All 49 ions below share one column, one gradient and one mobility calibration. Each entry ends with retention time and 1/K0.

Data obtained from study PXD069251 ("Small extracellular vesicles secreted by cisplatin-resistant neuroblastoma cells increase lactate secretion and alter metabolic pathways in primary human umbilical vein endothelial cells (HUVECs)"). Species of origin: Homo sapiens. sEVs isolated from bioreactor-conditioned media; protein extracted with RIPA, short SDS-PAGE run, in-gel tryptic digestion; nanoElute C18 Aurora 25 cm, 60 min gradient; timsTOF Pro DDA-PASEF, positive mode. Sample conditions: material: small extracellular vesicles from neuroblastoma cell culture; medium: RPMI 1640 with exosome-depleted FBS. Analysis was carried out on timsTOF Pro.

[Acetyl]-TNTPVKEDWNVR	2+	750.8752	23.5	1.006
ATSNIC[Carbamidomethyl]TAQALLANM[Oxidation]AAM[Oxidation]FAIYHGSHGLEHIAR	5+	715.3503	43.2	0.940
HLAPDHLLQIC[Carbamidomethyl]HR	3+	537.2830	20.6	0.830
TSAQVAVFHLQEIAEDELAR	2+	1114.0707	46.6	1.283
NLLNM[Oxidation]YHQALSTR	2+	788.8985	25.9	1.069
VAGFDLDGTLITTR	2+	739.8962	42.2	1.035
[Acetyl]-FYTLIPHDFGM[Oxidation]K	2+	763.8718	48.6	1.037
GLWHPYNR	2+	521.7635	17.1	0.871
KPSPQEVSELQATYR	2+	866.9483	20.7	1.075
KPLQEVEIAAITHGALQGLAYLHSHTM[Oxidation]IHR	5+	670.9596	45.2	0.893
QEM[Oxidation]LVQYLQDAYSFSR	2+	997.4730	48.2	1.176
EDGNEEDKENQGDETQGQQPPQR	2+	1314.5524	9.7	1.190
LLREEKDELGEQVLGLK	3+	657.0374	30.3	0.902
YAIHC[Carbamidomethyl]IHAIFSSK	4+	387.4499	24.6	0.770
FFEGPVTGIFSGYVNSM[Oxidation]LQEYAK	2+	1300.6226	55.2	1.324
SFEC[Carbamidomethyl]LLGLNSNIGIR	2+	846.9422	47.0	1.091
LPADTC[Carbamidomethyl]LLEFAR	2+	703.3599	41.6	1.011
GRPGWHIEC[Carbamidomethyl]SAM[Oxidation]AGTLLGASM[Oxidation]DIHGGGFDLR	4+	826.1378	36.9	1.102
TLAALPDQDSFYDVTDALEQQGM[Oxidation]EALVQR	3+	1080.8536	55.5	1.105
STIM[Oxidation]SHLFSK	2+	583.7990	17.9	0.907
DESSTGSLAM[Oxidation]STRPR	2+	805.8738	11.9	1.045
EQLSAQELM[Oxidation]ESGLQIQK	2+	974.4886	32.4	1.160
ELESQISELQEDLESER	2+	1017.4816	43.2	1.163
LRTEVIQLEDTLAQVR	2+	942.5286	40.6	1.140
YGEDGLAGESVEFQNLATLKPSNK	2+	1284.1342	39.2	1.294
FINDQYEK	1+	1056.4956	15.8	1.145
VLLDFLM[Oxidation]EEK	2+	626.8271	43.4	0.955
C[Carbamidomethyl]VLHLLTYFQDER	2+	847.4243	42.0	1.100
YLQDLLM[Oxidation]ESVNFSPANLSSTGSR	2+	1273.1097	50.4	1.310
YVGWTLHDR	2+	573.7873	20.9	0.902
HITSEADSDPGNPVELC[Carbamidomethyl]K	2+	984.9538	20.0	1.139
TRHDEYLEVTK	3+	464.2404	12.1	0.792
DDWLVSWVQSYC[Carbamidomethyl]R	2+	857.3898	54.5	1.069
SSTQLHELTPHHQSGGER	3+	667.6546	9.4	0.863
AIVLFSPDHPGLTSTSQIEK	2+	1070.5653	35.7	1.225
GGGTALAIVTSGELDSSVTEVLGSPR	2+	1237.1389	52.8	1.305
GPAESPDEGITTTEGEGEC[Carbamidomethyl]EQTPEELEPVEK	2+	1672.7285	31.2	1.387
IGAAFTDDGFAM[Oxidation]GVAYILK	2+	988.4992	52.5	1.174
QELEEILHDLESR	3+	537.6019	45.0	0.827
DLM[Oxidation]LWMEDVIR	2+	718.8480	53.2	0.974
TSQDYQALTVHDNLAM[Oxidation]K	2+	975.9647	22.7	1.167
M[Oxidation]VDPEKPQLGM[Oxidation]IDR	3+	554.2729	20.3	0.818
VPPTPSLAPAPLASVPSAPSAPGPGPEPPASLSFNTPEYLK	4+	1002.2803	51.1	1.204
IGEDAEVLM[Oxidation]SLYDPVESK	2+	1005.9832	44.1	1.175
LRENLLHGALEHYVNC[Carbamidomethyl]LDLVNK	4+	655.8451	40.9	0.951
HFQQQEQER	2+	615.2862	8.7	0.913
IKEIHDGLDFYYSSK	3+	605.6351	26.6	0.819
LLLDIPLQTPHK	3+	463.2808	38.6	0.797
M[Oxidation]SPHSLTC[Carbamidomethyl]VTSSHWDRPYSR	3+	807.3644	19.5	1.007